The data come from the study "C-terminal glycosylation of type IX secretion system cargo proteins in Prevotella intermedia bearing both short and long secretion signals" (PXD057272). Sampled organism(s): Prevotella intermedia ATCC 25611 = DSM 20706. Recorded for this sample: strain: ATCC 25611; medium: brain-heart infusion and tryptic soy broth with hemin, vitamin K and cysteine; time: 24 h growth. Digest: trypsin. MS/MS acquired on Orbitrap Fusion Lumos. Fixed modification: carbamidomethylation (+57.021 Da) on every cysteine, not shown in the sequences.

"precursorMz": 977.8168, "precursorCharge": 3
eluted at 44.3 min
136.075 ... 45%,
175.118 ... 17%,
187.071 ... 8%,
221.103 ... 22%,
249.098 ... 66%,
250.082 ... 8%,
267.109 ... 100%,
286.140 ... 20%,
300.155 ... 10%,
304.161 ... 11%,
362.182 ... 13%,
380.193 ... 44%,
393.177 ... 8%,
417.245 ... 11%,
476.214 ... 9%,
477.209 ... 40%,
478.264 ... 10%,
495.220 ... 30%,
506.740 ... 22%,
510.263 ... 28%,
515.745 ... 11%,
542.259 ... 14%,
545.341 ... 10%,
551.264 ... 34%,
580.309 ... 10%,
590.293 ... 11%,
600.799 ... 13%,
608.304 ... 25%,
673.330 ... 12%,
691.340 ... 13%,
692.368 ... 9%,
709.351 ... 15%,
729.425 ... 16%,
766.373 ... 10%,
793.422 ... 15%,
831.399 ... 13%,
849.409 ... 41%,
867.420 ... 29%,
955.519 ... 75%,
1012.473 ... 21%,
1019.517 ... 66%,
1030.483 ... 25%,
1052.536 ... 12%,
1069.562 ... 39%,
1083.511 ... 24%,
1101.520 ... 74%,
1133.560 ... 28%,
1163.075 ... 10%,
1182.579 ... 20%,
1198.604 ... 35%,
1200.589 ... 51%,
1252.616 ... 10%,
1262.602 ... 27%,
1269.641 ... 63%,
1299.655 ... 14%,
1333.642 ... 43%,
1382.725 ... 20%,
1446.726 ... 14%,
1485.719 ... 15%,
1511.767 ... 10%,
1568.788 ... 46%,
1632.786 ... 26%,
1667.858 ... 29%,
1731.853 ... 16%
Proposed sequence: EHIDLTGTYAVVGEIAENPETM[Oxidation]KIER (0.99)
Mods: oxidation on M22
Formula: C126H203N33O45S
Monoisotopic mass: 2930.4332 Da
Precursor mass error: -1.6 ppm
Explained intensity: 94%
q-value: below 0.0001
Peak labels:
136.075 ... 45% "imm(Y)",
175.118 ... 17% "y1",
187.071 ... 8% "internal GE",
221.103 ... 22% "unknown",
249.098 ... 66% "b2-H2O",
250.082 ... 8% "unknown",
267.109 ... 100% "b2",
286.140 ... 20% "internal VGE",
300.155 ... 10% "internal GEI",
304.161 ... 11% "y2",
362.182 ... 13% "b3-H2O",
380.193 ... 44% "b3",
393.177 ... 8% "internal GTYA",
417.245 ... 11% "y3",
476.214 ... 9% "unknown",
477.209 ... 40% "b4-H2O",
478.264 ... 10% "y8-CH4SO++",
495.220 ... 30% "b4",
506.740 ... 22% "b9-H2O++",
510.263 ... 28% "y8++",
515.745 ... 11% "b9++",
542.259 ... 14% "b10-H2O++",
545.341 ... 10% "y4",
551.264 ... 34% "b10++",
580.309 ... 10% "a5",
590.293 ... 11% "b5-H2O",
600.799 ... 13% "b11++",
608.304 ... 25% "b5",
673.330 ... 12% "unknown",
691.340 ... 13% "b6-H2O",
692.368 ... 9% "unknown",
709.351 ... 15% "b6",
729.425 ... 16% "y6-CH4SO",
766.373 ... 10% "b7",
793.422 ... 15% "y6",
831.399 ... 13% "unknown",
849.409 ... 41% "b8-H2O",
867.420 ... 29% "b8",
955.519 ... 75% "y8-CH4SO",
1012.473 ... 21% "b9-H2O",
1019.517 ... 66% "y8",
1030.483 ... 25% "b9",
1052.536 ... 12% "unknown",
1069.562 ... 39% "y9-CH4SO",
1083.511 ... 24% "b10-H2O",
1101.520 ... 74% "b10",
1133.560 ... 28% "y9",
1163.075 ... 10% "unknown",
1182.579 ... 20% "b11-H2O",
1198.604 ... 35% "y10-CH4SO",
1200.589 ... 51% "b11",
1252.616 ... 10% "unknown",
1262.602 ... 27% "y10",
1269.641 ... 63% "y11-CH4SO",
1299.655 ... 14% "b12",
1333.642 ... 43% "y11",
1382.725 ... 20% "y12-CH4SO",
1446.726 ... 14% "y12",
1485.719 ... 15% "b14",
1511.767 ... 10% "y13-CH4SO",
1568.788 ... 46% "y14-CH4SO",
1632.786 ... 26% "y14",
1667.858 ... 29% "y15-CH4SO",
1731.853 ... 16% "y15"